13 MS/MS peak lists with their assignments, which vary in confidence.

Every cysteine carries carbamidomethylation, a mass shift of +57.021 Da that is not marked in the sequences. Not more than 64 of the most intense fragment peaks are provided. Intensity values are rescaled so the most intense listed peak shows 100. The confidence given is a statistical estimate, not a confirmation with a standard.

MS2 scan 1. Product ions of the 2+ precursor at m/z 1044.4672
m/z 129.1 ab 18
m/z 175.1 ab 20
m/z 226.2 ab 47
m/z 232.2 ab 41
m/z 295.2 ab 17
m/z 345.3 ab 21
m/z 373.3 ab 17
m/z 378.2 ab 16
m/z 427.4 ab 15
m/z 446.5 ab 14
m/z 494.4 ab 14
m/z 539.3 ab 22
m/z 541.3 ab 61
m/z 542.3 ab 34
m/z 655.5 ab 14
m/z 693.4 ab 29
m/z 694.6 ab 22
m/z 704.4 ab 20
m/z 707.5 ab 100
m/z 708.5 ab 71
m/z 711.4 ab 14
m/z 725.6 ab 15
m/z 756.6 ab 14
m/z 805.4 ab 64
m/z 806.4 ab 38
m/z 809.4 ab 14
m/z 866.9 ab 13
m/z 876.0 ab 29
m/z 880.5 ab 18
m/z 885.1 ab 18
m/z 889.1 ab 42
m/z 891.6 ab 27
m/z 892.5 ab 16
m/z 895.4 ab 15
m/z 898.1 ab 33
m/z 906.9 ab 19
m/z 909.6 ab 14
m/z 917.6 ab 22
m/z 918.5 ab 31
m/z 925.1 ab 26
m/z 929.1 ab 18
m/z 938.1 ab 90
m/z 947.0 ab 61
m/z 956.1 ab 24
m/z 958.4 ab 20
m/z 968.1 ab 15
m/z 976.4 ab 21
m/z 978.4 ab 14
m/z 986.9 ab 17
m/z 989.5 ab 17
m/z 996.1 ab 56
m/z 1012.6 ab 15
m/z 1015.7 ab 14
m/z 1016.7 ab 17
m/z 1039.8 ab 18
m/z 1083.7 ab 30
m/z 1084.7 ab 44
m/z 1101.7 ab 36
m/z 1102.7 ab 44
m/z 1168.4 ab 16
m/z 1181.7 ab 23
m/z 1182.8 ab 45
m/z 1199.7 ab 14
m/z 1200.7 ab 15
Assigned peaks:
175.1	y1
232.2	y2
345.3	y3
541.3	y5
805.4	y7
918.5	y8
809.4	b7
929.1	b16²⁺
427.4	y4-NH3
707.5	y7-H3PO4
917.6	y9-H3PO4
1084.7	y10-H3PO4
1181.7	y11-H3PO4
655.5	y12-H3PO4²⁺
938.1	y17-H3PO4²⁺
711.4	b7-H3PO4
725.6	b13-H3PO4²⁺
806.4	y7 M+1
Likeliest peptide: DLSTS[Phospho]PKPS[Phospho]PIPS[Phospho]PVLGR (0.50) / DLS[Phospho]TSPKPS[Phospho]PIPS[Phospho]PVLGR (0.25) / DLST[Phospho]SPKPS[Phospho]PIPS[Phospho]PVLGR (0.10)
The site of the modification is ambiguous.
From protein: EH domain-binding protein 1 (EHBP1, Q8NDI1) | Precursor neutral mass: 2086.920 Da

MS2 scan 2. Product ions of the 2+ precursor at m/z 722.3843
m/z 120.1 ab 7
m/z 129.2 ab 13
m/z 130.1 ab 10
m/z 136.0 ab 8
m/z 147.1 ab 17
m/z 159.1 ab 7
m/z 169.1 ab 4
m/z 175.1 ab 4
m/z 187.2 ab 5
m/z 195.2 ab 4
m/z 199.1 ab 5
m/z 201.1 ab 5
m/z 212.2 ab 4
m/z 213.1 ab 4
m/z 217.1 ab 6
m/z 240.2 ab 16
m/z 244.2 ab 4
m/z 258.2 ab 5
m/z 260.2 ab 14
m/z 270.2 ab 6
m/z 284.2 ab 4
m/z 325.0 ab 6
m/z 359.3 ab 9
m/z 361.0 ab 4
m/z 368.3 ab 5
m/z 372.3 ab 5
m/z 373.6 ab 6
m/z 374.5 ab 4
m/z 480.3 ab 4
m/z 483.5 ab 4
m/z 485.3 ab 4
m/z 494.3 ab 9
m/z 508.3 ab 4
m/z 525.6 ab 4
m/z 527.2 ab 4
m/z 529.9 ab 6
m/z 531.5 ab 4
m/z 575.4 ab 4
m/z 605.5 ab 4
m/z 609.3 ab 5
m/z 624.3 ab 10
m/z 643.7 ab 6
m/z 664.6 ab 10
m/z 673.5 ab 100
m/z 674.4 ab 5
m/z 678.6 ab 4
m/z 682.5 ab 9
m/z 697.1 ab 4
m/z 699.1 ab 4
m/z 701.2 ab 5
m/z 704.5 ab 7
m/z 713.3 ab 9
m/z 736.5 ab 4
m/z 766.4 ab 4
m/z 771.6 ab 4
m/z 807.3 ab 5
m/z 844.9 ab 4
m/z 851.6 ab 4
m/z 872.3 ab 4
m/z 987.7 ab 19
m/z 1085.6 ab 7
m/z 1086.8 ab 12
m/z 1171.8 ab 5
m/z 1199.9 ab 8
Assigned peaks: no ion series assigned
Likeliest peptide: no confident match
Precursor neutral mass: 1442.754 Da

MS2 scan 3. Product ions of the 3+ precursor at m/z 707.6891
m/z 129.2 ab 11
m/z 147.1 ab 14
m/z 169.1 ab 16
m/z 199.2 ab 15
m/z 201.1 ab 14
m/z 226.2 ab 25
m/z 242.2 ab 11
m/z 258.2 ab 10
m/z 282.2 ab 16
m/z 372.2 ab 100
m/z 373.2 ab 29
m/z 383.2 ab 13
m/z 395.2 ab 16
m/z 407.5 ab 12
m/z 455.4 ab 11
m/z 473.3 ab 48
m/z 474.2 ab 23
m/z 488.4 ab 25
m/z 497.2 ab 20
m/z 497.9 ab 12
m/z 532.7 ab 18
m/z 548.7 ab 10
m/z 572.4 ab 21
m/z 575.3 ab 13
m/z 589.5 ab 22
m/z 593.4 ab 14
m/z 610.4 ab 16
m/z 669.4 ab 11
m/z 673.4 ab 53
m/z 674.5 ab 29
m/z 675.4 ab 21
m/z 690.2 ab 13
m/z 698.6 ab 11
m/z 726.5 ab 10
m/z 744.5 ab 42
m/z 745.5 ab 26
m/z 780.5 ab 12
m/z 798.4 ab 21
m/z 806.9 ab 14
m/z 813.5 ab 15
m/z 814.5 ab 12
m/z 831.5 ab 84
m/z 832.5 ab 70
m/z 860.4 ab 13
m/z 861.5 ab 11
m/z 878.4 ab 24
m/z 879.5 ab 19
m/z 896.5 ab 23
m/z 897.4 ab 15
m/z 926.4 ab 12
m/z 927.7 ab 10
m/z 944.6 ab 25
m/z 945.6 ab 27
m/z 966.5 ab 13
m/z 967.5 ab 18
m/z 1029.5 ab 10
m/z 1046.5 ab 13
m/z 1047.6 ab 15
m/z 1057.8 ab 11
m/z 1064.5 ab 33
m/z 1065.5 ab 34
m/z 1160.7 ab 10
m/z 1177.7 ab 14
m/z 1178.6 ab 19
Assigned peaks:
147.1	y1
372.2	y3
473.3	y4
572.4	y5
673.4	y6
744.5	y7
831.5	y8
944.6	y9
1057.8	y10
395.2	b3
896.5	b8
1064.5	b10
532.7	b10²⁺
1177.7	b11
589.5	b11²⁺
258.2	y2-NH3
813.5	y8-H2O
698.6	y14-H2O²⁺
575.3	b5-H2O
610.4	b6-H3PO4
690.2	b6-H2O
798.4	b8-H3PO4
878.4	b8-H2O
726.5	y7-H2O or b15-H3PO4²⁺
373.2	y3 M+1
674.5	y6 M+1
745.5	y7 M+1
897.4	b8 M+1
Likeliest peptide: LNS[Phospho]PTDSTPALLSATVTPQK (0.85) / LNSPTDST[Phospho]PALLSATVTPQK (0.05) / LNSPT[Phospho]DSTPALLSATVTPQK (0.05)
The site of the modification is ambiguous.
Calculated monoisotopic mass: 2120.0402 Da | Error: +2.5 ppm | Share of listed intensity explained: 55% | Bond coverage: 11 of 19 | From protein: Regulator of cell cycle RGCC (RGCC, Q9H4X1) | Precursor neutral mass: 2120.045 Da

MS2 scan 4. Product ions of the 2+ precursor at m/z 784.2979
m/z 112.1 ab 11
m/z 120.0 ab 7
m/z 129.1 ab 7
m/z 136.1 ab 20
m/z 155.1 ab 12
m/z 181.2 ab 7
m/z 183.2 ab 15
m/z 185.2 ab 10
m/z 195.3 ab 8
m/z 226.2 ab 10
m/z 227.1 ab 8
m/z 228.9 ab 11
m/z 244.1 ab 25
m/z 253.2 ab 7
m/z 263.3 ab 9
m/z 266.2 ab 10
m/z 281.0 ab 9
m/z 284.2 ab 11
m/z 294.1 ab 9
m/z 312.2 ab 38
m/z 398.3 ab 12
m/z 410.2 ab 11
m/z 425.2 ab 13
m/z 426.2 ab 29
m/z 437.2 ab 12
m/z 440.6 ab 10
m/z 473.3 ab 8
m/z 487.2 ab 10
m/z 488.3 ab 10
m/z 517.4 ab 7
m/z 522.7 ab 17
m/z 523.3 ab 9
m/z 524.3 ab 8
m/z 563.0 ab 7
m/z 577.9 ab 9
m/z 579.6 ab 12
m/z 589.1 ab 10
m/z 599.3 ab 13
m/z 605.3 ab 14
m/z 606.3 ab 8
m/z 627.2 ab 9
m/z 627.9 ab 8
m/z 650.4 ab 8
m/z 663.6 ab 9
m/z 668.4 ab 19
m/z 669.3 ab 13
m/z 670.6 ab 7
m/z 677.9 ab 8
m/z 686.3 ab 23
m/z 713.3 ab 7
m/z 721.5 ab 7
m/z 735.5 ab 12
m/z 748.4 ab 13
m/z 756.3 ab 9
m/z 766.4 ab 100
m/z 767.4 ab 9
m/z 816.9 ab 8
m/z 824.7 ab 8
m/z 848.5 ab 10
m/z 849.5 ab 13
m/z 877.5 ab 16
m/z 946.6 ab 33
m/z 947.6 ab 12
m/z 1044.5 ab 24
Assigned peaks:
244.1	y2
425.2	y3
669.3	y5
766.4	y6
1044.5	y8
281.0	b2
410.2	b3
129.1	y1-H2O
226.2	y2-H2O
668.4	y6-H3PO4
748.4	y6-H2O
849.5	y7-H3PO4
946.6	y8-H3PO4
183.2	b2-H3PO4
312.2	b3-H3PO4
426.2	b4-H3PO4
523.3	b5-H3PO4
253.2	a2
735.5	prec-H3PO4²⁺
120.0	imm F
767.4	y6 M+1
947.6	y8-H3PO4 M+1
Likeliest peptide: S[Phospho]LENPT[Phospho]PPFT[Phospho]PK (0.99)
Calculated monoisotopic mass: 1566.5810 Da | Error: +0.2 ppm | Share of listed intensity explained: 50% | Bond coverage: 7 of 11 | From protein: Rho guanine nucleotide exchange factor 11 (ARHGEF11, O15085) | Precursor neutral mass: 1566.581 Da

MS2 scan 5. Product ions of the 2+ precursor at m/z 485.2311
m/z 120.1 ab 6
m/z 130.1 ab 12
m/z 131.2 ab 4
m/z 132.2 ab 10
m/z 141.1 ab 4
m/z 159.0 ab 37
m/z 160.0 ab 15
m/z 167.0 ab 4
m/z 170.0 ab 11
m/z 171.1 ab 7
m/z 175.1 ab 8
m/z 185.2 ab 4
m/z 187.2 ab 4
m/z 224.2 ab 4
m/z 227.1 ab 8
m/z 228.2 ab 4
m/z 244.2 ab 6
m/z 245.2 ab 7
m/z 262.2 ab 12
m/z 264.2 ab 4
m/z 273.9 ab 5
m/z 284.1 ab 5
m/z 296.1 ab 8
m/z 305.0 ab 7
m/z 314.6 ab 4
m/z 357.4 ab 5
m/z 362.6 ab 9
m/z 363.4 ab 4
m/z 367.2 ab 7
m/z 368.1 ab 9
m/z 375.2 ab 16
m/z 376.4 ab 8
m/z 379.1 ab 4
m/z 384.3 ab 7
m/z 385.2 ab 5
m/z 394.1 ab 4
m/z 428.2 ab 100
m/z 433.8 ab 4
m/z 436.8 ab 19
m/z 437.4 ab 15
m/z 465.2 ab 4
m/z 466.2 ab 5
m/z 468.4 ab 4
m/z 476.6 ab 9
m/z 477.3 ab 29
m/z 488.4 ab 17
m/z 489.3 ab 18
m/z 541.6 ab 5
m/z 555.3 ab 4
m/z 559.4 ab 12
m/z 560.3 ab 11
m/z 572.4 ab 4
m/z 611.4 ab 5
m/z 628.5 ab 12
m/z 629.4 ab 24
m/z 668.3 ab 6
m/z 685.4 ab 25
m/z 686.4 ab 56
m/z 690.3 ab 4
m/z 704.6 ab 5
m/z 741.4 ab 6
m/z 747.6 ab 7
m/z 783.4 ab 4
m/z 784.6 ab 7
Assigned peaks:
175.1	y1
262.2	y2
375.2	y3
488.4	y4
559.4	y5
783.4	y7
628.5	y6-H3PO4
685.4	y7-H3PO4
690.3	b6-H2O
Likeliest peptide: WGS[Phospho]ALLSR (0.99)
Calculated monoisotopic mass: 968.4481 Da | Error: -0.4 ppm | Share of listed intensity explained: 16% | Bond coverage: 6 of 7 | From protein: PEX5-related protein (PEX5L, Q8IYB4) | Precursor neutral mass: 968.448 Da

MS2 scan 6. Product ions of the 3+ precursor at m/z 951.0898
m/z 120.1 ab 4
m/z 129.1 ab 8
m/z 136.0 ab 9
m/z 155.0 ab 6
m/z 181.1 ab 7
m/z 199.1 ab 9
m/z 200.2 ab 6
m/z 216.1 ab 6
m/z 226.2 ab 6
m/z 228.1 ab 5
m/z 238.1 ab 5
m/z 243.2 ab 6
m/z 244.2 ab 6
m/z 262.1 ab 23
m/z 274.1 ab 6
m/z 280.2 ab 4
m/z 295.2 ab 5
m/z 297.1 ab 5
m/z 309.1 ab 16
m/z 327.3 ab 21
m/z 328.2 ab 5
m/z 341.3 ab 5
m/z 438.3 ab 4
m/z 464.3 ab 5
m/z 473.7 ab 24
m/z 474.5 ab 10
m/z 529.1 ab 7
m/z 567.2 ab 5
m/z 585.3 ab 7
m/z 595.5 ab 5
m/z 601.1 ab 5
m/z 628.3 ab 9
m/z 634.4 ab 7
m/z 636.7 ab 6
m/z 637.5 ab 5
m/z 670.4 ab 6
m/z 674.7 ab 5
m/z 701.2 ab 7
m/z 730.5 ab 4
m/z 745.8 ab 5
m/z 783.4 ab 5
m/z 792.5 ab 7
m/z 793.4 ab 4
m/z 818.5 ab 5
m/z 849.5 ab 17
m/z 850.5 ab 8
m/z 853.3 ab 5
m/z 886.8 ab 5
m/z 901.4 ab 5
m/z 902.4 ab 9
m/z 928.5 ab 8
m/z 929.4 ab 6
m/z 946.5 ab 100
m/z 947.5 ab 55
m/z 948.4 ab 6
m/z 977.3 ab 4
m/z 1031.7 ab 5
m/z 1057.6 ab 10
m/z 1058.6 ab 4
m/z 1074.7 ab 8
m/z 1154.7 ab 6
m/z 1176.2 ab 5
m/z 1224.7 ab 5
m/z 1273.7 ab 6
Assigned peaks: no ion series assigned
Likeliest peptide: no confident match
Precursor neutral mass: 2850.248 Da

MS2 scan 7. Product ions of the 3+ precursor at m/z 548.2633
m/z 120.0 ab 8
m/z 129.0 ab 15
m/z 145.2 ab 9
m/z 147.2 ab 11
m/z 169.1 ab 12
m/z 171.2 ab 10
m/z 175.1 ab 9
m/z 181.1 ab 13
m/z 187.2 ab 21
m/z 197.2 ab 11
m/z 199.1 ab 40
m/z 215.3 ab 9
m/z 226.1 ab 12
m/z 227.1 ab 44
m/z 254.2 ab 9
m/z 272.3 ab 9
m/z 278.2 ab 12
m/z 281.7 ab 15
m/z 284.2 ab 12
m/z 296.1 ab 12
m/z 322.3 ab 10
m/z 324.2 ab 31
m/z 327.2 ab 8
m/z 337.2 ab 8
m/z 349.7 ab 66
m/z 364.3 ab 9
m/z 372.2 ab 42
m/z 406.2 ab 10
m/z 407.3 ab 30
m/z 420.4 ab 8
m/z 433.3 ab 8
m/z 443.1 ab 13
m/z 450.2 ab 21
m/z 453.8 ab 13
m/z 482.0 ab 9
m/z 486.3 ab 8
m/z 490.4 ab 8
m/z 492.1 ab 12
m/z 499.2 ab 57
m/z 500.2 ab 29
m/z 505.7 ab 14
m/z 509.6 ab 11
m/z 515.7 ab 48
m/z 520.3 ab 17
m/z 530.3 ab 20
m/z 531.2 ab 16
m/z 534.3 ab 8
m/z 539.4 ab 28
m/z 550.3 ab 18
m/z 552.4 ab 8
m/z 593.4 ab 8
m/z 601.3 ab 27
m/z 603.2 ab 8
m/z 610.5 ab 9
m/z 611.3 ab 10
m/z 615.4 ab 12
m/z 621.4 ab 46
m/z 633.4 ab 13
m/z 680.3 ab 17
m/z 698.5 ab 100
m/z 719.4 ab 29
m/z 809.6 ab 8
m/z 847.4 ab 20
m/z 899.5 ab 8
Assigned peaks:
147.2	y1
372.2	y3
601.3	y6
698.5	y7
349.7	y7²⁺
215.3	b2
719.4	b6
197.2	b2-H2O
621.4	b6-H3PO4
847.4	b8-H3PO4
515.7	prec-H3PO4³⁺
Likeliest peptide: TIT[Phospho]PPEPEPTGAPQK (0.85) / T[Phospho]ITPPEPEPTGAPQK (0.15)
The site of the modification is ambiguous.
Calculated monoisotopic mass: 1641.7651 Da | Error: +1.8 ppm | Share of listed intensity explained: 34% | Bond coverage: 6 of 14 | From protein: Breast carcinoma-amplified sequence 1 (BCAS1, O75363) | Precursor neutral mass: 1641.768 Da

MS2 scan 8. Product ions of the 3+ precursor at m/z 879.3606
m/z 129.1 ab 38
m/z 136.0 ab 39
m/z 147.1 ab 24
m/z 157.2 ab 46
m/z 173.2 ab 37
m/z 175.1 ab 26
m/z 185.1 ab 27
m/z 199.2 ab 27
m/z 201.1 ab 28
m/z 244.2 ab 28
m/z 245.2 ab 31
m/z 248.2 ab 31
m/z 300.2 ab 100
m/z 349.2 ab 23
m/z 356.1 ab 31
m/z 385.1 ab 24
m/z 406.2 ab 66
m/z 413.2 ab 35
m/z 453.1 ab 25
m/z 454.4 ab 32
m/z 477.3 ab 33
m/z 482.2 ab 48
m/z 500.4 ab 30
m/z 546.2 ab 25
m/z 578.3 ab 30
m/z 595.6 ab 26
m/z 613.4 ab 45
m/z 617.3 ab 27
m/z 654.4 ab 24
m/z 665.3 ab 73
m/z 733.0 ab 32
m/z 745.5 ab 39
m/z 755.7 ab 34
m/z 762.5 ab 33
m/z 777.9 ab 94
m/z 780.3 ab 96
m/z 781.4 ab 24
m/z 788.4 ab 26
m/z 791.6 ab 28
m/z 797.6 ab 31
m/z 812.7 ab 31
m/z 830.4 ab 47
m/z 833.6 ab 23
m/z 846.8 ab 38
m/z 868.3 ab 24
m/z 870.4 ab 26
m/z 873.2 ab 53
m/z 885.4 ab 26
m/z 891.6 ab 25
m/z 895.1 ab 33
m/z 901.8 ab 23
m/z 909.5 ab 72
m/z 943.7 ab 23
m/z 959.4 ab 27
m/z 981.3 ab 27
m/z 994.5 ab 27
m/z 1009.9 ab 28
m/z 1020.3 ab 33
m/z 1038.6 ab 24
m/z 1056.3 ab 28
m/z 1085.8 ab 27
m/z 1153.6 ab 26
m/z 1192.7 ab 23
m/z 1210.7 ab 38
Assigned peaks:
147.1	y1
248.2	y2
349.2	y3
175.1	y3²⁺
406.2	y4
477.3	y5
578.3	y6
665.3	y7
780.3	y8
909.5	y9
1038.6	y10
1153.6	y11
1210.7	y12
885.4	y17²⁺
185.1	b2
300.2	b3
413.2	b4
500.4	b5
613.4	b6
129.1	y1-H2O
482.2	b5-H2O
981.3	b19-H3PO4²⁺
157.2	a2
846.8	prec-H3PO4³⁺
781.4	y8 M+1
Likeliest peptide: ALDISLSS[Phospho]GEEDEGDEEDSTAGTTK (0.55) / ALDISLS[Phospho]SGEEDEGDEEDSTAGTTK (0.35) / ALDIS[Phospho]LSSGEEDEGDEEDSTAGTTK (0.05)
The site of the modification is ambiguous.
From protein: pre-rRNA 2'-O-ribose RNA methyltransferase FTSJ3 (FTSJ3, Q8IY81) | Precursor neutral mass: 2635.060 Da

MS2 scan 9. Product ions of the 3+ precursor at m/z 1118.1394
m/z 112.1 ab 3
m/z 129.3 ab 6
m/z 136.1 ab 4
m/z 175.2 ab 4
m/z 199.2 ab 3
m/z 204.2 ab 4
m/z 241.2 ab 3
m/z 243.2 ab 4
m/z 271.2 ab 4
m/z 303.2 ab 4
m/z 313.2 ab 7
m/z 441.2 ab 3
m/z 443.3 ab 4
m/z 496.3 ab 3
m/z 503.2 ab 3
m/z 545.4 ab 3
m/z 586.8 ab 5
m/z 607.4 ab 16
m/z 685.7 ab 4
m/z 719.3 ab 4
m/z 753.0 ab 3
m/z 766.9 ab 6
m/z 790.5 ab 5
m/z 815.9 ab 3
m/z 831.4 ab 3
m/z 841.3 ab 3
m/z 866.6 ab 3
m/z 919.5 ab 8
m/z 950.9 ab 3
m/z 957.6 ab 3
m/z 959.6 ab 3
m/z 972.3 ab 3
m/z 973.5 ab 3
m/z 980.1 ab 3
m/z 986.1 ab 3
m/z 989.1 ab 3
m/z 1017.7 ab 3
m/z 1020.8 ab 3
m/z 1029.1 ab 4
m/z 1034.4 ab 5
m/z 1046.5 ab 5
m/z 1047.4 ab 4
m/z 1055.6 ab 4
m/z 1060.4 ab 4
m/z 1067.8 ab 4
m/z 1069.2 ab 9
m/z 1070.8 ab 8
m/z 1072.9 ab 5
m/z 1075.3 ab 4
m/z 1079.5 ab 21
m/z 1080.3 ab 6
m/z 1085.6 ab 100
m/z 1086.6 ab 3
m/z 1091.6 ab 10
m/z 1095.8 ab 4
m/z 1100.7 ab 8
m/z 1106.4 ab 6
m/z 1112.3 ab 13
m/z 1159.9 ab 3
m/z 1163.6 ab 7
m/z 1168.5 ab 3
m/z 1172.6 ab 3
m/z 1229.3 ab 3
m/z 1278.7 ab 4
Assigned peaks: no ion series assigned
Likeliest peptide: no confident match
Precursor neutral mass: 3351.396 Da

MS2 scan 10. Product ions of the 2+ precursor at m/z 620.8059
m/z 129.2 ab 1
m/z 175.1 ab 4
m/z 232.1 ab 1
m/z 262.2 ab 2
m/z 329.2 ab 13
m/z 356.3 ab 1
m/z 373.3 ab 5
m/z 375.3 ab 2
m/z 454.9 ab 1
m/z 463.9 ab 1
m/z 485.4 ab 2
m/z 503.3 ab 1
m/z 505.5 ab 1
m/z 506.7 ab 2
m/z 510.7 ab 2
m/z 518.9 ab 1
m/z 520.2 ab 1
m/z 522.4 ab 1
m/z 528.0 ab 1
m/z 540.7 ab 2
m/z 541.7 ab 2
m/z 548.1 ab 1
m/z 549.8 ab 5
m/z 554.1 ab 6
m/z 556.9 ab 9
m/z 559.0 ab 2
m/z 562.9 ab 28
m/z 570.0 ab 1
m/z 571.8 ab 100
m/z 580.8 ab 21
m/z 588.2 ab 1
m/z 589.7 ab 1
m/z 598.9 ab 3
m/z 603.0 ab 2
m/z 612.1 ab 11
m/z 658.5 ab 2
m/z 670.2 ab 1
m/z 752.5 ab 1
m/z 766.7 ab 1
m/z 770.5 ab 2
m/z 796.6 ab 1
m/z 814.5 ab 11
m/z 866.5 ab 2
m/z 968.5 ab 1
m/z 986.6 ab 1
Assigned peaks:
175.1	y1
658.5	y6-H3PO4
986.6	y9-H3PO4
554.1	b5-H3PO4
968.5	b9-H3PO4
571.8	prec-H3PO4²⁺
612.1	prec-H2O²⁺
Likeliest peptide: RQAES[Phospho]LSLTR (0.75) / RQAESLS[Phospho]LTR (0.20)
The site of the modification is ambiguous.
From protein: Pericentriolar material 1 protein (PCM1, Q15154) | Precursor neutral mass: 1239.597 Da

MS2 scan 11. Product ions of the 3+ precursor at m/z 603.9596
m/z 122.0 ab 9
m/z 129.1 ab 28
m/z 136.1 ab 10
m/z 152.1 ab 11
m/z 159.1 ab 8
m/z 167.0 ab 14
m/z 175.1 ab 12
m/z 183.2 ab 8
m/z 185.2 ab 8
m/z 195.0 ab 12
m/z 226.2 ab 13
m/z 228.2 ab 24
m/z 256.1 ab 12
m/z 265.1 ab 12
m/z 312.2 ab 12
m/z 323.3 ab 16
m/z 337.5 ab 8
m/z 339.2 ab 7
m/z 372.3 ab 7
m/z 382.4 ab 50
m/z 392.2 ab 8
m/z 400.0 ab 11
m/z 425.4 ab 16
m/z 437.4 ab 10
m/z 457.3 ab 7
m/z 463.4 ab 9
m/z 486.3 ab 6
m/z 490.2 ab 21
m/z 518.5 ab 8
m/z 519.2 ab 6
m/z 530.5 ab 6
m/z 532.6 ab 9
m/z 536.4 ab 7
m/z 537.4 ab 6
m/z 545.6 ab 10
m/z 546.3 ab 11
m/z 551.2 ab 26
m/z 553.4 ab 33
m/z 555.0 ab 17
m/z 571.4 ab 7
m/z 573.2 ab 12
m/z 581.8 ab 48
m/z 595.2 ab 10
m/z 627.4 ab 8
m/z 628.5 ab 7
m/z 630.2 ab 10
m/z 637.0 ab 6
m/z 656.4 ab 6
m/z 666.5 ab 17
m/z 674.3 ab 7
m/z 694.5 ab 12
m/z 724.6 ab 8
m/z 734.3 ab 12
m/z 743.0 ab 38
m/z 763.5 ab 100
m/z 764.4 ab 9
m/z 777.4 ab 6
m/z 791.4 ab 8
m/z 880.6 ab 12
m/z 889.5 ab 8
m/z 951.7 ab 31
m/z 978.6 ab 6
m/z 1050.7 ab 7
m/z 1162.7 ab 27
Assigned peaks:
175.1	y1
312.2	y2
425.4	y3
553.4	y4
666.5	y5
763.5	y6
382.4	y6²⁺
978.6	y8
490.2	y8²⁺
1162.7	y10
581.8	y10²⁺
694.5	y12²⁺
463.4	y12³⁺
159.1	b2
256.1	b3
536.4	y4-NH3
637.0	y11-H2O²⁺
777.4	y14-H3PO4²⁺
630.2	b6-H2O
734.3	b8-H3PO4
228.2	a3
764.4	y6 M+1
Likeliest peptide: ASPS[Phospho]PQPSSQPLQIHR (0.95)
Calculated monoisotopic mass: 1808.8571 Da | Error: -0.1 ppm | Share of listed intensity explained: 49% | Bond coverage: 11 of 15 | From protein: Echinoderm microtubule-associated protein-like 4 (EML4, Q9HC35) | Precursor neutral mass: 1808.857 Da

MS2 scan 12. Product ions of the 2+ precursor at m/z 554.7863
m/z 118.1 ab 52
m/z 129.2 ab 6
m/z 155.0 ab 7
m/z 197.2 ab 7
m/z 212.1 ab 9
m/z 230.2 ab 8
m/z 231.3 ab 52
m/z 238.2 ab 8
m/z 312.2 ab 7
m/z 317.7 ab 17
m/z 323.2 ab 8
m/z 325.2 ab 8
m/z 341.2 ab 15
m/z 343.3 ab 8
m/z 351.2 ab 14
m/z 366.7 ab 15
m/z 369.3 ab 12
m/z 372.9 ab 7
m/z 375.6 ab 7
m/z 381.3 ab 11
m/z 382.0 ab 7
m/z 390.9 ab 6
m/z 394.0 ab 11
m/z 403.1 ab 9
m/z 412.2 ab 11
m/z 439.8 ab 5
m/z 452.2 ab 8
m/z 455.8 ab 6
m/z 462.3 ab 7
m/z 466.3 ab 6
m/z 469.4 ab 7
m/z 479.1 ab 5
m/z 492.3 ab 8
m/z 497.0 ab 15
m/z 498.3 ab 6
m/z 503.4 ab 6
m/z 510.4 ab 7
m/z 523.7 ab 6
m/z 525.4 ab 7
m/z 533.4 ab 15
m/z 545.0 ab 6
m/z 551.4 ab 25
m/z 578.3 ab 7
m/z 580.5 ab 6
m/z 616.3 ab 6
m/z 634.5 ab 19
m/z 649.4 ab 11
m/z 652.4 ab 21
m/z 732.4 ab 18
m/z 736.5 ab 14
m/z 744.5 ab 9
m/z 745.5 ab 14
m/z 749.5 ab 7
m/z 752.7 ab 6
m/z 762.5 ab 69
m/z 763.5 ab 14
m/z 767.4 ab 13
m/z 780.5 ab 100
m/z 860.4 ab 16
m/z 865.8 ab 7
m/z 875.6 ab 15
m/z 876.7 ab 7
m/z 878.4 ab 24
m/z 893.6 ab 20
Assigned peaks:
118.1	y1
231.3	y2
155.0	b2
369.3	b4
649.4	b6
878.4	b8
238.2	b3-H2O
351.2	b4-H2O
551.4	b6-H3PO4
652.4	b7-H3PO4
732.4	b7-H2O
780.5	b8-H3PO4
860.4	b8-H2O
893.6	b9-H3PO4
341.2	a4 or y3-H2O
Likeliest peptide: GPTIS[Phospho]LTQIV (0.90) / GPT[Phospho]ISLTQIV (0.05)
The site of the modification is ambiguous.
Calculated monoisotopic mass: 1107.5577 Da | Error: +0.3 ppm | Share of listed intensity explained: 44% | Bond coverage: 5 of 9 | From protein: V-type proton ATPase subunit S1 (ATP6AP1, Q15904) | Precursor neutral mass: 1107.558 Da

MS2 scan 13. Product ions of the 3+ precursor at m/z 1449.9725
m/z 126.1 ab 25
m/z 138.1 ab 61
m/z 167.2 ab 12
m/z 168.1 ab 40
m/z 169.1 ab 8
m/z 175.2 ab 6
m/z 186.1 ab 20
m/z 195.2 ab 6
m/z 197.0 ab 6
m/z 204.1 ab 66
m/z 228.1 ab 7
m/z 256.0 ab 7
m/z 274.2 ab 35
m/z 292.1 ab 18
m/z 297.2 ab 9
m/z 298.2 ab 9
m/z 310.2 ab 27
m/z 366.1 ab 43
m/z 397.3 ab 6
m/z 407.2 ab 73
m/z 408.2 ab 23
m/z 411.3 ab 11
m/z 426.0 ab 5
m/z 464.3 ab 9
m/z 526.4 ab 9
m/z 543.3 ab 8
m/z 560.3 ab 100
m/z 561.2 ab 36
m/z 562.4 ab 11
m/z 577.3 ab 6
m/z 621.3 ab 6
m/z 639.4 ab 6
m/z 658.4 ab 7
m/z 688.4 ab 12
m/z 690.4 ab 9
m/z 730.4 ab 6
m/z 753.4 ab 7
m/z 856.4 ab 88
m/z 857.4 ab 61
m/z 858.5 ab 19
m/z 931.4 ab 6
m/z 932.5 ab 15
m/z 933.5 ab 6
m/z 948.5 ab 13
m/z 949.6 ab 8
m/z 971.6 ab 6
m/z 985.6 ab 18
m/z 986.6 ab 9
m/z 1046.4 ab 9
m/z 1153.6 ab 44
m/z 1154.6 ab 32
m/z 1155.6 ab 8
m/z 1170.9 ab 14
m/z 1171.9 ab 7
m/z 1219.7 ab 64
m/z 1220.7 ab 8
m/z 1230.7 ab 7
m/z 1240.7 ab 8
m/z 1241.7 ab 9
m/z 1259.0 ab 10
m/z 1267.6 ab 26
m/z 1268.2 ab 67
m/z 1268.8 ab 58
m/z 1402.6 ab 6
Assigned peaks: no ion series assigned
Likeliest peptide: no reliable match
Precursor neutral mass: 4346.896 Da

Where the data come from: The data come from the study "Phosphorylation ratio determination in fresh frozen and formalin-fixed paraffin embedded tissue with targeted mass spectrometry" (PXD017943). The sample was obtained from Homo sapiens. The peptides were measured on Orbitrap Fusion Lumos. Fragment masses are of low resolution, good to about 0.5 m/z.